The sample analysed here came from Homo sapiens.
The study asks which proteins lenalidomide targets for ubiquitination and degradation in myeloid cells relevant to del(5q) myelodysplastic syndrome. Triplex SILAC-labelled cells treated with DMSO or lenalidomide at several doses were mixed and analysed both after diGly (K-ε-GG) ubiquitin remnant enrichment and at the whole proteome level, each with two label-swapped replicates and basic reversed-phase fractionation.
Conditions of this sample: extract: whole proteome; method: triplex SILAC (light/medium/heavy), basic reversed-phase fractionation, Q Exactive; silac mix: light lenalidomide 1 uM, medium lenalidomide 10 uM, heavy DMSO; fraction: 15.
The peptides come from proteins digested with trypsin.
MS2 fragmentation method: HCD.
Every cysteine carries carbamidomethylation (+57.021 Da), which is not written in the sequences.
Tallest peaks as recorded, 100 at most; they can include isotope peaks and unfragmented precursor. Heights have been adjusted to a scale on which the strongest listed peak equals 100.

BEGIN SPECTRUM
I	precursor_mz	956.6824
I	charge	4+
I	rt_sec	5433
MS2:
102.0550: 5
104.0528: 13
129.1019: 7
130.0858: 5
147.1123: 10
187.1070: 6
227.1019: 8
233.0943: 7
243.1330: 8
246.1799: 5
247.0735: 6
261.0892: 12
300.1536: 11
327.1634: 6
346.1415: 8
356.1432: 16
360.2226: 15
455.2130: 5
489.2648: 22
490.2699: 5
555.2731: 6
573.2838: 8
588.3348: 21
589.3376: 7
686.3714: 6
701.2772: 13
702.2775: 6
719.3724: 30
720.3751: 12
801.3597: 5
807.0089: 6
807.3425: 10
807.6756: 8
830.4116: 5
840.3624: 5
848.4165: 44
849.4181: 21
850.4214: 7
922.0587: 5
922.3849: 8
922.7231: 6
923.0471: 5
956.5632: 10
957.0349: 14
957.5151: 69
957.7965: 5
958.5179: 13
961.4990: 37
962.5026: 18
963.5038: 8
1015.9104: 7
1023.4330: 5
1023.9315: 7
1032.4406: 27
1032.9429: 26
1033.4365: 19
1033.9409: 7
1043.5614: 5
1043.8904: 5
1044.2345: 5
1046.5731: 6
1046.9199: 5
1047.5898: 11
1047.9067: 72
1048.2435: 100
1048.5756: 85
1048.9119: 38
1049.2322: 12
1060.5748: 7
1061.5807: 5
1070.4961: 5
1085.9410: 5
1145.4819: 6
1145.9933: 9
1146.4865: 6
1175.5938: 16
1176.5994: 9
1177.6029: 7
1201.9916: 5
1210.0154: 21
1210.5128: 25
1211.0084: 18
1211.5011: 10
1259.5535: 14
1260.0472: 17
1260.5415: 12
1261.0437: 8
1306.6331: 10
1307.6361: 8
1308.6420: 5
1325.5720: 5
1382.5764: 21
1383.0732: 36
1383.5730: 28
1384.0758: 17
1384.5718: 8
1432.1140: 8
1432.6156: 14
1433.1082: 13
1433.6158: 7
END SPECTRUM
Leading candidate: MEEETEVRESEKQQDSQPEEVMDVLEMVENVK - firm, 99%
Modifications: none; Error: -3.1 ppm; Explained intensity: 61%; Bonds covered: 15 of 31; Source protein: Pinin (PNN, Q9H307); Protein positions: 366-397; Observed mass: 3822.700 Da; Order not fixed by the main ion series: M1-E2, E3-Q17, P18-E19
Assignments: imm(E) 102.0550 | imm(M) 104.0528 | y1-H2O+ 129.1019 | y1-NH3+ 130.0858 | y1+ 147.1123 | int(PE) 227.1019 | a2+ 233.0943 | int(LE) 243.1330 | y2+ 246.1799 | int(MD) 247.0735 | b2+ 261.0892 | int(VMD) 346.1415 | int(PEE) 356.1432 | y3+ 360.2226 | int(PEEV) 455.2130 | y4+ 489.2648 | y4+ 13C 490.2699 | y5+ 588.3348 | y5+ 13C 589.3376 | int(PEEVMD) 701.2772 | int(PEEVMD) 13C 702.2775 | y6+ 719.3724 | y6+ 13C 720.3751 | b20+++ 807.0089 | b20+++ 13C 807.3425 | b20+++ 13C2 807.6756 | y7-H2O+ 830.4116 | y7+ 848.4165 | y7+ 13C 849.4181 | y7+ 13C2 850.4214 | b23+++ 922.0587 | b23+++ 13C 922.3849 | b23+++ 13C2 922.7231 | y8+ 961.4990 | y8+ 13C 962.5026 | y8+ 13C2 963.5038 | b17-H2O++ 1023.4330 | b17-NH3++ 1023.9315 | b17++ 1032.4406 | b17++ 13C 1032.9429 | b17++ 13C2 1033.4365 | b17++ 13C3 1033.9409 | y9+ 1060.5748 | y9+ 13C 1061.5807 | b19++ 1145.4819 | b19++ 13C 1145.9933 | b19++ 13C2 1146.4865 | y10+ 1175.5938 | y10+ 13C 1176.5994 | y10+ 13C2 1177.6029 | b20++ 1210.0154 | b20++ 13C 1210.5128 | b20++ 13C2 1211.0084 | b20++ 13C3 1211.5011 | b21++ 1259.5535 | b21++ 13C 1260.0472 | b21++ 13C2 1260.5415 | b21++ 13C3 1261.0437 | y11+ 1306.6331 | y11+ 13C 1307.6361 | y11+ 13C2 1308.6420 | b23++ 1382.5764 | b23++ 13C 1383.0732 | b23++ 13C2 1383.5730 | b23++ 13C3 1384.0758 | b24++ 1432.1140 | b24++ 13C 1432.6156 | b24++ 13C2 1433.1082 | b24++ 13C3 1433.6158